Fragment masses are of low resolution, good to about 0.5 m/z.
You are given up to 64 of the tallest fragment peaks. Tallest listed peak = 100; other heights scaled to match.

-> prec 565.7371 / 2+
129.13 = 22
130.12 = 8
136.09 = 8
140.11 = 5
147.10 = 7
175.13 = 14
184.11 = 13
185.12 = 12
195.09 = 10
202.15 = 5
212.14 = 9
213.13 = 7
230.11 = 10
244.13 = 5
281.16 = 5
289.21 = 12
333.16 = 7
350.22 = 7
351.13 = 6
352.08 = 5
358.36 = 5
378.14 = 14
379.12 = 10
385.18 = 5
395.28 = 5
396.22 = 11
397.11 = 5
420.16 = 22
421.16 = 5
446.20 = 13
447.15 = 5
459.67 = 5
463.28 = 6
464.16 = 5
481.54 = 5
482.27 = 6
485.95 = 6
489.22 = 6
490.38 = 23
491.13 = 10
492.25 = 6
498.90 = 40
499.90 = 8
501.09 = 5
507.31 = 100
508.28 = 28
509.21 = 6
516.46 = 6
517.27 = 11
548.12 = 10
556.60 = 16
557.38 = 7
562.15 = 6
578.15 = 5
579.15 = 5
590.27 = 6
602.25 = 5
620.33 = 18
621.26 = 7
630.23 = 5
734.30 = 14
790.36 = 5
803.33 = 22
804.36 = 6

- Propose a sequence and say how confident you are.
  QTS(+79.97)NISMNR
Chance of being right: 0.95

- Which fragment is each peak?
  175.13 [y1] | 202.15 [a2] | 212.14 [b2-H2O] | 230.11 [b2] | 289.21 [y2] | 420.16 [y3] | 421.16 [y3 iso1] | 489.22 [y4-H2O] | 507.31 [y4] | 508.28 [y4 iso1] | 556.60 [precursor-H2O^2] | 602.25 [y5-H2O] | 620.33 [y5] | 621.26 [y5 iso1] | 734.30 [y6] | 803.33 [y7-H3PO4] | 804.36 [y7-H3PO4 iso1]

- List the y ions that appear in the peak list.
  y1, y2, y3, y4, y5 and y6.

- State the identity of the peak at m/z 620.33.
  m/z 620.33: y5, the last 5 residues (ISMNR), charge 1+.